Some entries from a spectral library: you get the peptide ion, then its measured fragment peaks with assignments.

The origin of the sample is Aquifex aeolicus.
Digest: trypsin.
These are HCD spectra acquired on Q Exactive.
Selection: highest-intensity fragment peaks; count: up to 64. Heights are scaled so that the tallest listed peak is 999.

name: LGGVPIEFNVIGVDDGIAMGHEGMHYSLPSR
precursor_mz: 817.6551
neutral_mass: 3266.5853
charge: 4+
mz_values: [171.11, 175.12, 183.15, 186.12, 201.12, 211.14, 214.12, 228.13, 262.12, 299.21, 327.20, 340.19, 359.20, 361.18, 391.16, 487.26, 490.23, 525.24, 559.32, 584.27, 601.30, 603.31, 657.30, 658.30, 666.38, 672.37, 683.33, 685.82, 700.36, 710.32, 722.38, 748.36, 751.33, 786.85, 813.45, 841.43, 842.43, 843.42, 859.44, 870.47, 871.91, 927.49, 929.42, 958.50, 973.47, 975.46, 981.14, 986.93, 1026.56, 1036.47, 1047.50, 1055.97, 1064.98, 1120.54, 1121.52, 1171.05, 1176.54, 1228.08, 1301.62, 1313.60, 1366.13, 1370.62, 1501.67, 1572.70]
intensity_values: [188, 87, 366, 167, 74, 238, 100, 717, 119, 974, 309, 313, 327, 93, 105, 144, 84, 72, 203, 146, 217, 74, 101, 71, 72, 76, 102, 236, 461, 70, 204, 96, 283, 682, 220, 145, 209, 188, 126, 91, 338, 169, 249, 104, 92, 76, 177, 445, 216, 131, 236, 81, 999, 72, 686, 102, 174, 102, 86, 76, 107, 176, 92, 117]
assignment: ["b2", "y1", "PI-CO internal", "NV-CO internal", "SL internal", "PI internal", "NV internal", "b3", "FN internal", "a4", "b4", "PIE internal", "y3", "FNV internal", "EFN internal", "PIEF internal", "EFNV internal", null, "y5", null, "PIEFN internal", null, "y11 2+", "y18 3+", "b7", null, null, "y12 2+", "PIEFNV internal", "y20 3+", "y6", null, "y13 2+", "y14 2+", "b8", "y7-H2O", null, null, "y7", null, "y16 2+", "b9", "y17 2+", null, null, null, "y27 3+", "y18 2+", "b10", "y19 2+", "y9", "y20-H2O 2+", "y20 2+", null, "y21 2+", "y22 2+", "y10", "y23 2+", "y24 2+", "y11", "y25 2+", "y12", "y13", "y14"]
Confidence: 0.99